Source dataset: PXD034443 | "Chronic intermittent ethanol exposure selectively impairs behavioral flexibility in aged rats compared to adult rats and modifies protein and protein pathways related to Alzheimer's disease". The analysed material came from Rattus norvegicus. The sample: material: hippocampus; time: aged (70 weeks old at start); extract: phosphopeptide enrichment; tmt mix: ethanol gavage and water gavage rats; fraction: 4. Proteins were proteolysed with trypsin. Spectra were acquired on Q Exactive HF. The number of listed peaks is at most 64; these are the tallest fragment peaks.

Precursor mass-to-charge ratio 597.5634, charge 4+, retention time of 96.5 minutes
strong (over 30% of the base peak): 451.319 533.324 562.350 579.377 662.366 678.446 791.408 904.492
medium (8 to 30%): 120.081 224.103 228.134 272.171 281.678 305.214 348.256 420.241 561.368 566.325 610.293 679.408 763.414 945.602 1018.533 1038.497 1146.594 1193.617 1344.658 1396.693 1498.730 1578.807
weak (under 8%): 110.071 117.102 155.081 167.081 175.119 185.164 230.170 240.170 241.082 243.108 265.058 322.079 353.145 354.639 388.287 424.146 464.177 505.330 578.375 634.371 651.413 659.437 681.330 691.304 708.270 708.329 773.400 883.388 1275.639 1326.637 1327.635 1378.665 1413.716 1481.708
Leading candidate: (+304.21)-DLEELNQES(+79.97)PGLVQK(+304.21) 99%
PTMs: a TMTpro tag on the N-terminus, phosphorylation on S9 and a TMTpro tag on K15 | Elemental formula: C88[13C]14H170N21[15N]4O37P | Mass error: -1.4 ppm | Intensity explained: 70% | Bonds covered: 12 of 14 | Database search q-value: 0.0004 | Neutral mass: 2386.224 Da
Assignments: 155.081 internal PG, 228.134 internal LN, 243.108 internal NQ, 265.058 internal S(+79.97)P, 281.678 y2-NH3^2+, 305.214 intact tag, 322.079 internal S(+79.97)PG, 420.241 b1, 451.319 y1, 505.330 a2, 533.324 b2, 561.368 y2-H2O, 562.350 y2-NH3, 579.377 y2, 634.371 a3, 662.366 b3, 678.446 y3, 763.414 a4, 773.400 b4-H2O, 791.408 b4, 904.492 b5, 945.602 y6, 1018.533 b6, 1146.594 b7, 1275.639 b8, 1344.658 b9-H3PO4, 1498.730 b11-H3PO4, 1578.807 y11-H2O